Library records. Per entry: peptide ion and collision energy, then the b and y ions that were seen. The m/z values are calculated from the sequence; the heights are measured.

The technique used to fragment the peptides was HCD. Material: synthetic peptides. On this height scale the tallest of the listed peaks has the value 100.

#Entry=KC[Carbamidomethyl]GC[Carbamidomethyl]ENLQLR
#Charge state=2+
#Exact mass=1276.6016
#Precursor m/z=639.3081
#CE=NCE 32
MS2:
> 175.119|19 (y(1))
> 288.203|10 (y(2))
> 289.133|15 (b(2))
> 416.262|11 (y(3))
> 506.185|2 (b(4))
> 529.346|7 (y(4))
> 575.261|10 (y(9) 2+)
> 635.228|3 (b(5))
> 643.389|16 (y(5))
> 749.271|2 (b(6))
> 772.431|14 (y(6))
> 862.355|2 (b(7))
> 932.462|13 (y(7))
> 989.483|89 (y(8))
> 1103.497|3 (b(9))
> 1149.514|100 (y(9))

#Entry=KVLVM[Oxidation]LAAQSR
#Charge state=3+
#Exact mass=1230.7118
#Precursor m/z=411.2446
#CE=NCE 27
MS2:
> 175.119|4 (y(1))
> 195.608|1 (y(3) 2+)
> 262.151|6 (y(2))
> 266.646|2 (y(5) 2+)
> 294.183|34 (b(5) 2+)
> 323.188|1 (y(6) 2+)
> 341.255|3 (b(3))
> 350.725|2 (b(6) 2+)
> 386.243|1 (b(7) 2+)
> 390.210|20 (y(3))
> 440.323|38 (b(4))
> 461.247|100 (y(4))
> 532.284|47 (y(5))
> 552.316|1 (y(10) 2+)
> 587.359|37 (b(5))
> 645.368|25 (y(6))
> 700.443|23 (b(6))
> 771.480|3 (b(7))

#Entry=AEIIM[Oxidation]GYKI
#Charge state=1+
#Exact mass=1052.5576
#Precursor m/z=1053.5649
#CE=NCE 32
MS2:
> 201.087|27 (b(2))
> 260.197|31 (y(2))
> 314.171|100 (b(3))
> 423.260|13 (y(3))
> 427.255|33 (b(4))
> 480.282|51 (y(4))
> 574.291|14 (b(5))
> 627.317|43 (y(5))
> 631.312|15 (b(6))
> 740.401|14 (y(6))
> 794.375|10 (b(7))
> 853.485|11 (y(7))

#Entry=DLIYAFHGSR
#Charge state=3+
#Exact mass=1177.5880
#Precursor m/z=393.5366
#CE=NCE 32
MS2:
> 175.119|19 (y(1))
> 228.619|80 (y(4) 2+)
> 229.118|48 (b(2))
> 262.151|5 (y(2))
> 302.154|49 (y(5) 2+)
> 319.172|75 (y(3))
> 337.672|43 (y(6) 2+)
> 342.202|1 (b(3))
> 419.204|48 (y(7) 2+)
> 456.231|84 (y(4))
> 475.746|6 (y(8) 2+)
> 603.300|71 (y(5))
> 674.337|100 (y(6))
> 837.400|35 (y(7))

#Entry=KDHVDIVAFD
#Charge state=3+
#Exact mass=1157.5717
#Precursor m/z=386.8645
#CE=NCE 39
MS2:
> 134.045|100 (y(1))
> 244.129|7 (b(2))
> 281.113|6 (y(2))
> 298.145|27 (b(5) 2+)
> 354.687|6 (b(6) 2+)
> 381.188|11 (b(3))
> 404.222|1 (b(7) 2+)
> 480.257|11 (b(4))
> 564.303|2 (y(5))
> 595.283|47 (b(5))
> 679.330|1 (y(6))
> 708.367|30 (b(6))
> 807.436|4 (b(7))
> 878.473|1 (b(8))

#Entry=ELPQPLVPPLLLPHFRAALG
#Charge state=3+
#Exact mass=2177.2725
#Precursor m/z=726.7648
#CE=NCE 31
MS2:
> 189.123|1 (y(2))
> 243.134|2 (b(2))
> 340.187|1 (b(3))
> 386.217|1 (y(7) 2+)
> 434.743|8 (y(8) 2+)
> 468.245|1 (b(4))
> 487.299|1 (y(5))
> 491.285|1 (y(9) 2+)
> 547.827|1 (y(10) 2+)
> 604.369|1 (y(11) 2+)
> 634.367|2 (y(6))
> 652.896|3 (y(12) 2+)
> 701.422|100 (y(13) 2+)
> 750.956|6 (y(14) 2+)
> 771.426|1 (y(7))
> 777.451|1 (b(7))
> 807.498|1 (y(15) 2+)
> 856.025|19 (y(16) 2+)
> 868.479|22 (y(8))
> 981.563|4 (y(9))
> 1084.640|1 (b(10))
> 1094.647|2 (y(10))
> 1207.731|1 (y(11))
> 1304.784|4 (y(12))
> 1401.837|12 (y(13))
> 1500.905|1 (y(14))

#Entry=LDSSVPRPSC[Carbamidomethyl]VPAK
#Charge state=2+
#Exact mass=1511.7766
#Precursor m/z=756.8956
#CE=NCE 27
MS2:
> 147.113|24 (y(1))
> 218.150|6 (y(2))
> 229.118|5 (b(2))
> 315.203|81 (y(3))
> 316.150|4 (b(3))
> 403.182|5 (b(4))
> 414.271|4 (y(4))
> 502.251|5 (b(5))
> 506.274|9 (y(9) 2+)
> 599.324|4 (y(11) 2+)
> 599.798|4 (b(11) 2+)
> 642.840|100 (y(12) 2+)
> 648.324|4 (b(12) 2+)
> 683.843|5 (b(13) 2+)
> 700.354|6 (y(13) 2+)
> 755.405|6 (b(7))
> 758.387|6 (y(7))
> 1011.540|31 (y(9))
> 1099.520|5 (b(10))
> 1198.589|70 (b(11))
> 1366.678|11 (b(13))

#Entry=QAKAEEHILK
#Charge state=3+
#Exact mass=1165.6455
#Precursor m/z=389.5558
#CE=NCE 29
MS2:
> 110.071|96 (imm H)
> 147.113|100 (y(1))
> 200.103|3 (b(2))
> 255.674|34 (y(4) 2+)
> 260.197|52 (y(2))
> 320.195|11 (y(5) 2+)
> 373.281|33 (y(3))
> 384.716|3 (y(6) 2+)
> 397.693|7 (b(7) 2+)
> 420.235|20 (y(7) 2+)
> 484.282|14 (y(8) 2+)
> 510.340|20 (y(4))
> 510.777|12 (b(9) 2+)
> 519.801|6 (y(9) 2+)
> 657.320|2 (b(6))
> 768.425|10 (y(6))
> 839.462|23 (y(7))

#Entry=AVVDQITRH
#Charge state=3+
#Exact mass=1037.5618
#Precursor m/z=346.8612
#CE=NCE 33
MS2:
> 156.077|100 (y(1))
> 171.113|16 (b(2))
> 270.181|2 (b(3))
> 312.178|8 (y(2))
> 385.201|8 (y(6) 2+)
> 385.208|8 (b(4))
> 413.226|35 (y(3))
> 526.310|30 (y(4))
> 654.368|23 (y(5))
> 769.395|39 (y(6))

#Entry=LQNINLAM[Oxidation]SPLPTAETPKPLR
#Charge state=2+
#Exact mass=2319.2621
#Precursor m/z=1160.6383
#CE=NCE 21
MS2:
> 175.119|35 (y(1))
> 356.193|22 (b(3))
> 385.256|35 (y(3))
> 583.320|26 (b(5))
> 610.404|48 (y(5))
> 696.404|29 (b(6))
> 711.451|43 (y(6))
> 914.476|32 (b(8))
> 926.503|20 (y(17) 2+)
> 1001.508|34 (b(9))
> 1040.067|55 (y(19) 2+)
> 1109.631|100 (y(10))
> 1319.768|77 (y(12))
> 1553.836|34 (y(14))
> 1609.825|27 (b(15))
> 1624.873|35 (y(15))

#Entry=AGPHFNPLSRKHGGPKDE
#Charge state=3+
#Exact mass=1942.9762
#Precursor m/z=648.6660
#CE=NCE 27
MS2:
> 129.066|11 (b(2))
> 148.060|11 (y(1))
> 226.119|6 (b(3))
> 263.087|15 (y(2))
> 361.174|4 (b(7) 2+)
> 363.178|27 (b(4))
> 370.172|6 (y(7) 2+)
> 391.182|5 (y(3))
> 488.235|9 (y(4))
> 510.246|18 (b(5))
> 512.270|3 (y(9) 2+)
> 539.283|10 (b(10) 2+)
> 545.257|9 (y(5))
> 555.786|4 (y(10) 2+)
> 602.278|25 (y(6))
> 603.331|51 (b(11) 2+)
> 624.289|18 (b(6))
> 660.855|42 (y(12) 2+)
> 671.860|12 (b(12) 2+)
> 700.371|13 (b(13) 2+)
> 717.876|55 (y(13) 2+)
> 728.881|28 (b(14) 2+)
> 739.337|19 (y(7))
> 777.408|10 (b(15) 2+)
> 791.410|100 (y(14) 2+)
> 841.455|16 (b(16) 2+)
> 859.940|49 (y(15) 2+)
> 867.432|3 (y(8))
> 898.969|5 (b(17) 2+)
> 908.466|11 (y(16) 2+)
> 936.977|3 (y(17) 2+)